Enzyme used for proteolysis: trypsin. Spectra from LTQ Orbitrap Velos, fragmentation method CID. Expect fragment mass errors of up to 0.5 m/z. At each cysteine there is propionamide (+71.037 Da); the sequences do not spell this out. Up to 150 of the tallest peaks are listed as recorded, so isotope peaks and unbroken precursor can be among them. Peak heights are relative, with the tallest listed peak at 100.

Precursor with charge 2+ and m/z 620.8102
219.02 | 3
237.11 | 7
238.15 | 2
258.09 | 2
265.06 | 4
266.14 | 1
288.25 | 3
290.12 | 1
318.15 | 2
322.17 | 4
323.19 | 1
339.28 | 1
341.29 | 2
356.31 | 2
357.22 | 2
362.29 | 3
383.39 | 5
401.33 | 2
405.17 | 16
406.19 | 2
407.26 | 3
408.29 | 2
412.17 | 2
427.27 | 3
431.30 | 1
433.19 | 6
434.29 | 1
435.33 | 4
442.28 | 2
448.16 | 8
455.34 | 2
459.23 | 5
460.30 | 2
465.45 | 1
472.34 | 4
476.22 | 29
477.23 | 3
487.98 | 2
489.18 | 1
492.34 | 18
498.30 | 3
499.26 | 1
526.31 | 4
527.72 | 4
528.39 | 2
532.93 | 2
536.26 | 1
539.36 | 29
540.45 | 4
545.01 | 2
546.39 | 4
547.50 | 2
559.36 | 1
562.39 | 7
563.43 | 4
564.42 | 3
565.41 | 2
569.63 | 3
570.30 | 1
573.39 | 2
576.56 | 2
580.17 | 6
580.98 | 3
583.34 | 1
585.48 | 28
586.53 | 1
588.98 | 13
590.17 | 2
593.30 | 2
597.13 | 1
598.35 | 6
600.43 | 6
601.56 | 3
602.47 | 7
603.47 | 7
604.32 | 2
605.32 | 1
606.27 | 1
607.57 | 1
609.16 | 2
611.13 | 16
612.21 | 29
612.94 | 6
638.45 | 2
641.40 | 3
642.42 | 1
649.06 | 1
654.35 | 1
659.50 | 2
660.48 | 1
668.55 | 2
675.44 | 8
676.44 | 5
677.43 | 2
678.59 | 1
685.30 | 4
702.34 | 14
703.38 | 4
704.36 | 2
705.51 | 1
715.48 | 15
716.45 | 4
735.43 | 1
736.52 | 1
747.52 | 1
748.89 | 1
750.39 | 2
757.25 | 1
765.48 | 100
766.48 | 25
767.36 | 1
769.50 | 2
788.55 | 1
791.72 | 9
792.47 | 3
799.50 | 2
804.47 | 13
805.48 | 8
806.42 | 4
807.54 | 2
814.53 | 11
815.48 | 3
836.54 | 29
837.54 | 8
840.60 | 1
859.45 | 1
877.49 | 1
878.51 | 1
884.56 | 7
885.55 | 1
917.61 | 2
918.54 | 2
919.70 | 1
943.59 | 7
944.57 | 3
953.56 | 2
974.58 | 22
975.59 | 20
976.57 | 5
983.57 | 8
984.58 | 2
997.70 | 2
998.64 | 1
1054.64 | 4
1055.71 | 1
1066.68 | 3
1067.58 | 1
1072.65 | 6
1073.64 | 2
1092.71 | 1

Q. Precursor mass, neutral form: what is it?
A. 1239.606 Da, from (m/z − 1.00728) × 2.

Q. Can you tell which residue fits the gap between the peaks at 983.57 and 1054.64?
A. The gap is 71.07, which matches alanine (A), residue mass 71.04.

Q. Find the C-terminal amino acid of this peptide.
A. The residue is arginine (R).

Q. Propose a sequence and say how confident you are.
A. WAM[+15.9949]APEPPGIR
Conf.: very strong, 99%

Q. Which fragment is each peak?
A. 765.48 [y7], 476.22 [b4], 836.54 [y8], 539.36 [y5], 766.48 [y7 isotope], 492.34 [y9++], 405.17 [b3], 702.34 [b6], 448.16 [a4], 983.57 [y9], 837.54 [y8 isotope], 1054.64 [y10], 703.38 [b6 isotope], 540.45 [y5 isotope], 1066.68 [b10], 288.25 [y2], 477.23 [b4 isotope], 984.58 [y9 isotope], 799.50 [b7], 953.56 [b9], 406.19 [b3 isotope], 1055.71 [y10 isotope], 1067.58 [b10 isotope]

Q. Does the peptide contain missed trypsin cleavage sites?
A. None were missed.

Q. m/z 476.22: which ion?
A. mz=476.22; ion=b4; description=the first 4 residues (WAMA), charge 1+

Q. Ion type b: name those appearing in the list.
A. b3, b4, b6, b7, b9 and b10.

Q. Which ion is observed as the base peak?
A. m/z 765.48 = y7; the last 7 residues (PEPPGIR), charge 1+.